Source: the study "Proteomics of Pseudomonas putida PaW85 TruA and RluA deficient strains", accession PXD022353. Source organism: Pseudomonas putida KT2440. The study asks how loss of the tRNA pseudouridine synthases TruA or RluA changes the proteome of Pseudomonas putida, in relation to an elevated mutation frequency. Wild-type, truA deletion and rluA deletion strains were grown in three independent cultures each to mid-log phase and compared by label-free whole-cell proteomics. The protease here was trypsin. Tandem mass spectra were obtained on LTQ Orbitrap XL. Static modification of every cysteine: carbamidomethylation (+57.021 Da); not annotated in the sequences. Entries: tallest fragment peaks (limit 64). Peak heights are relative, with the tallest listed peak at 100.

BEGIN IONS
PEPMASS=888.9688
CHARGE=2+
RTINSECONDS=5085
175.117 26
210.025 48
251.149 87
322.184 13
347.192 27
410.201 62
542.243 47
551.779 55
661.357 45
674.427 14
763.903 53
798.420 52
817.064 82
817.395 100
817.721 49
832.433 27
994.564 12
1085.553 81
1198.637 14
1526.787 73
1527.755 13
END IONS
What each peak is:
  175.117 y1 +R
  661.357 y7
  798.420 y8 +H
  1085.553 y11 +SSL
  1198.637 y12 +L
  1526.787 y15 +AEQ
  763.903 y15^2+
  832.433 y16^2+ +H
  251.149 b2 +LH
  322.184 b3 +A
Possible identities: {"LHAEQLSSLHGSSLAAR": "99%"}
Monoisotopic mass: 1775.9278 Da; Intensity explained: 48%; Bond coverage: 8 of 16; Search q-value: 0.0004; Neutral mass: 1775.923 Da